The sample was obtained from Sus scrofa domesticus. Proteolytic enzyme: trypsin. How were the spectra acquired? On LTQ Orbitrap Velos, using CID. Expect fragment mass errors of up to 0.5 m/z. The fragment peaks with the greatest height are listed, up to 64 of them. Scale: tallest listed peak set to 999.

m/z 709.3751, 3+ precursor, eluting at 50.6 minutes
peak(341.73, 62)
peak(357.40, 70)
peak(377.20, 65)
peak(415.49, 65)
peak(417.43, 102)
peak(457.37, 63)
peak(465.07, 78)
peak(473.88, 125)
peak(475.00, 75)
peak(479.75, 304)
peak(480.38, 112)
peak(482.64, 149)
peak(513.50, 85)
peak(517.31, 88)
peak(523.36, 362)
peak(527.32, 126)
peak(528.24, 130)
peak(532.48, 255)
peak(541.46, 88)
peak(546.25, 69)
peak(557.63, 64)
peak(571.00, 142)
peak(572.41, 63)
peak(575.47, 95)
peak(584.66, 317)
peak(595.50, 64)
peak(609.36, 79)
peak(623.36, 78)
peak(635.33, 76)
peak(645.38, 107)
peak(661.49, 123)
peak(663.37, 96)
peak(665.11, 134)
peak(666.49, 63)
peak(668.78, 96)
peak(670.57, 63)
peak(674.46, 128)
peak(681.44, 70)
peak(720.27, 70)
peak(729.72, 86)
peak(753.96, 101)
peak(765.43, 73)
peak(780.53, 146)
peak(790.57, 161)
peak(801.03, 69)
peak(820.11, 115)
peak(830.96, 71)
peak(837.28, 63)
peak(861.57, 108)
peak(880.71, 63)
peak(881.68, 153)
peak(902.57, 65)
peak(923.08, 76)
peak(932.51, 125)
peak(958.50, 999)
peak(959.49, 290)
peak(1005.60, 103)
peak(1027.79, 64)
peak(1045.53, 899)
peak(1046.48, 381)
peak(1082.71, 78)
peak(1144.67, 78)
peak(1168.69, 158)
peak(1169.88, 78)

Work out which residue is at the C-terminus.
Arginine [R].

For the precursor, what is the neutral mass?
2125.103 Da = 3 × (m/z − 1.00728).

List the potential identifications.
- SRLGIGPVTTVSPAEDEELR - secure

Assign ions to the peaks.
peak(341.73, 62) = ?
peak(357.40, 70) = b_3
peak(377.20, 65) = ?
peak(415.49, 65) = ?
peak(417.43, 102) = y_3
peak(457.37, 63) = ?
peak(465.07, 78) = ?
peak(473.88, 125) = ?
peak(475.00, 75) = ?
peak(479.75, 304) = y_8++
peak(480.38, 112) = ?
peak(482.64, 149) = ?
peak(513.50, 85) = ?
peak(517.31, 88) = ?
peak(523.36, 362) = y_9++
peak(527.32, 126) = b_5
peak(528.24, 130) = ?
peak(532.48, 255) = b_11-H2O++
peak(541.46, 88) = b_11++
peak(546.25, 69) = y_4
peak(557.63, 64) = ?
peak(571.00, 142) = ?
peak(572.41, 63) = ?
peak(575.47, 95) = ?
peak(584.66, 317) = b_6 or b_12++
peak(595.50, 64) = ?
peak(609.36, 79) = ?
peak(623.36, 78) = y_11++
peak(635.33, 76) = ?
peak(645.38, 107) = ?
peak(661.49, 123) = y_5
peak(663.37, 96) = b_7-H2O
peak(665.11, 134) = y_12-H2O++
peak(666.49, 63) = ?
peak(668.78, 96) = ?
peak(670.57, 63) = ?
peak(674.46, 128) = ?
peak(681.44, 70) = b_7
peak(720.27, 70) = ?
peak(729.72, 86) = ?
peak(753.96, 101) = ?
peak(765.43, 73) = ?
peak(780.53, 146) = b_8
peak(790.57, 161) = y_6
peak(801.03, 69) = ?
peak(820.11, 115) = ?
peak(830.96, 71) = ?
peak(837.28, 63) = ?
peak(861.57, 108) = y_7
peak(880.71, 63) = ?
peak(881.68, 153) = b_9
peak(902.57, 65) = ?
peak(923.08, 76) = ?
peak(932.51, 125) = ?
peak(958.50, 999) = y_8
peak(959.49, 290) = y_8 isotope
peak(1005.60, 103) = ?
peak(1027.79, 64) = ?
peak(1045.53, 899) = y_9
peak(1046.48, 381) = y_9 isotope
peak(1082.71, 78) = ?
peak(1144.67, 78) = y_10
peak(1168.69, 158) = b_12
peak(1169.88, 78) = b_12 isotope